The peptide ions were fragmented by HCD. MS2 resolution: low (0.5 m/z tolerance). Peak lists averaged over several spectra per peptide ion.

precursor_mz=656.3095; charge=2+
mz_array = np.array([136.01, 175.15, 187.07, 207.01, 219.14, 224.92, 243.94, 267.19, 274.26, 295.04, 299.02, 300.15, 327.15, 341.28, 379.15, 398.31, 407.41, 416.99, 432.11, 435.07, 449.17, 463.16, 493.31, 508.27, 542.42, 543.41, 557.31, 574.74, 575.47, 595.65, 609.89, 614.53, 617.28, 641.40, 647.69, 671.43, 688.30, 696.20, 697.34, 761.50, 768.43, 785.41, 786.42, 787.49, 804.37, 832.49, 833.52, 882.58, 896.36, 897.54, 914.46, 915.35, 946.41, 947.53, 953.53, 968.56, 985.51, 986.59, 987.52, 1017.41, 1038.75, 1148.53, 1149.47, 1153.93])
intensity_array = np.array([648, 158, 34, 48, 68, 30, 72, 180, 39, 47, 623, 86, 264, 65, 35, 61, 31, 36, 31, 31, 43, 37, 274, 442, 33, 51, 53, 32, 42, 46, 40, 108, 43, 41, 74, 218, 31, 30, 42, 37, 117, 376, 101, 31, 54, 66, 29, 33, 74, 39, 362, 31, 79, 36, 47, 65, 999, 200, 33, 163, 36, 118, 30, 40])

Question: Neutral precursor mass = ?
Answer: Neutral mass: 1310.604 Da; formula: (m/z − 1.00728) × 2.

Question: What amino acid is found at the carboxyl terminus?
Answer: That is arginine (R).

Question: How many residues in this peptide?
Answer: Its length is 10 residues.

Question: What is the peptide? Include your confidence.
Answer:
  YYAENYPHVR 99%

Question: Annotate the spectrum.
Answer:
* 985.51 = y8
* 299.02 = a2
* 508.27 = y4
* 785.41 = y6
* 914.46 = y7
* 493.31 = y8²⁺
* 327.15 = b2
* 671.43 = y5
* 986.59 = y8 iso1
* 175.15 = y1
* 1148.53 = y9
* 768.43 = y6-NH3
* 786.42 = y6 iso1
* 896.36 = y7-H2O
* 968.56 = y8-NH3
* 398.31 = b3
* 804.37 = b6
* 641.40 = b5
* 897.54 = y7-H2O iso1
* 274.26 = y2
* 915.35 = y7 iso1
* 1149.47 = y9 iso1

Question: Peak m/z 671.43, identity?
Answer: m/z: 671.43 | Ion: y5 | Description: the last 5 residues (YPHVR), charge 1+

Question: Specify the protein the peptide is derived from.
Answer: Uncharacterized glycosyltransferase YibD (yibD, P11290), residues 55 to 64.